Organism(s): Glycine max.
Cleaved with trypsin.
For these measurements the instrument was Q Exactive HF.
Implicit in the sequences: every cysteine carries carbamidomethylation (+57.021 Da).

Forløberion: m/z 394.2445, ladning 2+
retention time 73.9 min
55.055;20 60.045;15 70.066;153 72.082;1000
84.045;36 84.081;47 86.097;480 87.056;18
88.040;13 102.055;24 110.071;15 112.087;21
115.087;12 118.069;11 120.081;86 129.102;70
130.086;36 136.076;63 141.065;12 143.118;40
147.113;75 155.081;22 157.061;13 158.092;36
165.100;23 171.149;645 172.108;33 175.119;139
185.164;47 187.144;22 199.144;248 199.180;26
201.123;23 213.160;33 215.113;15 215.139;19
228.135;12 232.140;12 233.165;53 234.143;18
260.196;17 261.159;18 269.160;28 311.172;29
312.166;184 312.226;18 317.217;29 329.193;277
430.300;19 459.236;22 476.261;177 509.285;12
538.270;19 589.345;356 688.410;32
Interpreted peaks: 175.119 [y1+] | 232.140 [y2+] | 329.193 [y3+] | 476.261 [y4+] | 589.345 [y5+] | 688.410 [y6+] | 199.144 [b2+] | 312.226 [b3+] | 158.092 [y1-NH3+] | 215.113 [y2-NH3+] | 312.166 [y3-NH3+] | 459.236 [y4-NH3+] | 171.149 [a2+] | 155.081 [int. PG] | 185.164 [int. VL-CO] | 213.160 [int. VL] | 233.165 [int. LF-CO] | 261.159 [int. LF] | 70.066 [imm(P)] | 72.082 [imm(V)] | 86.097 [imm(L/I)] | 112.087 [imm(R-NH3)] | 120.081 [imm(F)]
Candidate: VVLFPGR
Estimated confidence: 75%
Not ruled out: VVIFPGR [20%]
Observed mass: 786.474 Da